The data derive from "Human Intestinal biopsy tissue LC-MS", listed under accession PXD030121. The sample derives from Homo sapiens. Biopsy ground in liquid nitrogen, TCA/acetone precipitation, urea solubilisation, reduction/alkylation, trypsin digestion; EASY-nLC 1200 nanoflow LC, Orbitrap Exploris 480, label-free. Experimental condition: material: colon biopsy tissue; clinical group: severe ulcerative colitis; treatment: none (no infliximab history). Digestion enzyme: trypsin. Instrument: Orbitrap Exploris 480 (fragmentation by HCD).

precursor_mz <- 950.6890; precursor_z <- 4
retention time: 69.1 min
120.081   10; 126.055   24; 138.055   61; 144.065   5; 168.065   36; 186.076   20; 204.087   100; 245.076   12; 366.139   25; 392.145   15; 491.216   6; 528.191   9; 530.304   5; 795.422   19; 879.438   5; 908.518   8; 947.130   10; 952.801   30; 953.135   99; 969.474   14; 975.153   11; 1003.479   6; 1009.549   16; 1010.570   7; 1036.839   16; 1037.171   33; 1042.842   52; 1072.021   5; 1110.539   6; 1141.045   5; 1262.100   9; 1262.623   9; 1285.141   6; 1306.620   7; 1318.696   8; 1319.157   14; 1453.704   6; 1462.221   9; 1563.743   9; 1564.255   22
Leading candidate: EDFVLTAAHC(cam)WGSNINVTLGAHNIQR, glycosylated (about 876 Da of glycan, composition uncertain)
How sure: 90%
Marked peaks:
| m/z | ion |
|---|---|
| 120.081 | imm. F |
| 138.055 | HexNAc fragment oxonium |
| 144.065 | HexNAc fragment oxonium |
| 168.065 | HexNAc-2H2O oxonium |
| 186.076 | HexNAc-H2O oxonium |
| 204.087 | HexNAc oxonium |
| 245.076 | b2 |
| 366.139 | HexHexNAc oxonium |
| 392.145 | b3 |
| 491.216 | b4 |
| 528.191 | Hex2HexNAc oxonium |
| 530.304 | y4 |
| 795.422 | y7 |
| 975.153 | Y0^3 |
| 1009.549 | y9 |
| 1042.842 | Y1^3 |
| 1110.539 | Y2^3 |
| 1462.221 | Y0^2 |
| 1563.743 | Y1^2 |
| 1564.255 | Y1^2 13C |